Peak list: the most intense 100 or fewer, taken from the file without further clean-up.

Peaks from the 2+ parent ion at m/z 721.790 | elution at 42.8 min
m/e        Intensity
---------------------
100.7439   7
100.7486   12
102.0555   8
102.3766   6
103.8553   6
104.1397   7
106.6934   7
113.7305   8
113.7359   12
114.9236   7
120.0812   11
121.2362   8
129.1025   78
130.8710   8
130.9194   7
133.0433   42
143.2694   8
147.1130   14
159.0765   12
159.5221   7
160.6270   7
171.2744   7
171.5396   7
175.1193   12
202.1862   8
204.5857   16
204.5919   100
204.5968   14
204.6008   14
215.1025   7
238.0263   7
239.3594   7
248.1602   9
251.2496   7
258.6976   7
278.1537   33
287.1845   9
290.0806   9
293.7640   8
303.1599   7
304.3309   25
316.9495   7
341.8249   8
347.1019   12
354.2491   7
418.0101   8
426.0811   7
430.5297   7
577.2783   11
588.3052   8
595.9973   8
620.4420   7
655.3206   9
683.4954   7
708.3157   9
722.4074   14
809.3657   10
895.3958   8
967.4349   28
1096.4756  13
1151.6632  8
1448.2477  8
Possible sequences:
1. DAC[+57.0215]EGTTMC[+57.0215]EIR: 90%
Monoisotopic mass: 1441.5636 Da
Bond coverage: 6 of 11
Neutral mass: 1441.565 Da
Order not shown by the fragments: D1-C3, G5-T6, C9-I11
Matched peaks: 133.0433 (imm(C(cam))), 967.4349 (y8), 1096.4756 (y9), 159.0765 (a2), 347.1019 (b3), 175.1193 (y1), 577.2783 (y4), 809.3657 (y6), 708.3157 (y5), 102.0555 (imm(E))

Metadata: Digestion: trypsin. Note that the instrument was Q Exactive.